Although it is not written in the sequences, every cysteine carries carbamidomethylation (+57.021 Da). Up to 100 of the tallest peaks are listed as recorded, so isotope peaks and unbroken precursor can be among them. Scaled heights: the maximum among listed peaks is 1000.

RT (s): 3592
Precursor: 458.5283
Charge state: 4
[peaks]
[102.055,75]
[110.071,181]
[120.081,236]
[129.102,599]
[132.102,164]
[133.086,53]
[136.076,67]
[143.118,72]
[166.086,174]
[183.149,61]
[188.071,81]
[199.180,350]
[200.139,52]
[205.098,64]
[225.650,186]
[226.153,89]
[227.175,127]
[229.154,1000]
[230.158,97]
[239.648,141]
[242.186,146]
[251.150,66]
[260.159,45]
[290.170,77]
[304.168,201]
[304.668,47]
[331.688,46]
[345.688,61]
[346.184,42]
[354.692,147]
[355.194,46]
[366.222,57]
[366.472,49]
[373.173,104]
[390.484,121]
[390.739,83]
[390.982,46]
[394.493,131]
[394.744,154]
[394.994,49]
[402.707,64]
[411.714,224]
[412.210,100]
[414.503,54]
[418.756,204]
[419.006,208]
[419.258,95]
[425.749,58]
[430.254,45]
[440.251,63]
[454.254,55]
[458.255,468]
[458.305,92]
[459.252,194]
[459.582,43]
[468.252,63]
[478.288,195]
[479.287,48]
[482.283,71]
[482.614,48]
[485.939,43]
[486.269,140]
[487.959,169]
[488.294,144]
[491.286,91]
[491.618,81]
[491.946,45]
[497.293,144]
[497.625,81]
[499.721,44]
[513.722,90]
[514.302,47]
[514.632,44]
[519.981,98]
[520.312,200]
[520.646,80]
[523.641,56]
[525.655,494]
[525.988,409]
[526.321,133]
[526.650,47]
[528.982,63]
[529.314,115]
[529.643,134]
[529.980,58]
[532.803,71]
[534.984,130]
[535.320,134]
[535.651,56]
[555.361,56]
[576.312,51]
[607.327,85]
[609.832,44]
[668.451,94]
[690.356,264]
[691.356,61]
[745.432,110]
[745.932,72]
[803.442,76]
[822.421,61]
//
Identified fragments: y1 at 132.102, y2 at 229.154, b4 at 478.288, b4²⁺ at 239.648, b5 at 607.327, b5²⁺ at 304.168, b6²⁺ at 354.692, b7 at 822.421, b7²⁺ at 411.714, b8²⁺ at 468.252, b13²⁺ at 745.432, b13³⁺ at 497.293, b14³⁺ at 534.984, b6-H2O²⁺ at 345.688, b7-H2O²⁺ at 402.707, imm E at 102.055, imm H at 110.071, y2 iso1 at 230.158, b5²⁺ iso1 at 304.668, b6²⁺ iso1 at 355.194, b4 iso1 at 479.287, b13³⁺ iso1 at 497.625, b14³⁺ iso1 at 535.320, b14³⁺ iso2 at 535.651, b13²⁺ iso1 at 745.932
Ranking:
  ARIHETNLKKQGLLPL: confident, 99%
Modifications: none | Molecular formula: C82H143N25O22 | Monoisotopic mass: 1830.0840 Da | Backbone bonds with an ion: 8 of 15 | Protein's organism: Homo sapiens | Precursor neutral mass: 1830.084 Da

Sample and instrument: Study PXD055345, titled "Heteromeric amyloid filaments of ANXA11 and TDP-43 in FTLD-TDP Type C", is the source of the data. The sample material stems from Homo sapiens. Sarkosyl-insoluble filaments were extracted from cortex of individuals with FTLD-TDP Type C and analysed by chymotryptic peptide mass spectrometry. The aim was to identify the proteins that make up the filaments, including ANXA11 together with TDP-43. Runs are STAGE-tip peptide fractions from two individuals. Sample details: material: prefrontal cortex, sarkosyl-insoluble filament extract; clinical group: FTLD-TDP type C; extract: sarkosyl-insoluble, chymotrypsin digest; fraction: 2. The protease here was chymotrypsin. Tandem mass spectra were obtained on Q Exactive Plus by means of HCD fragmentation.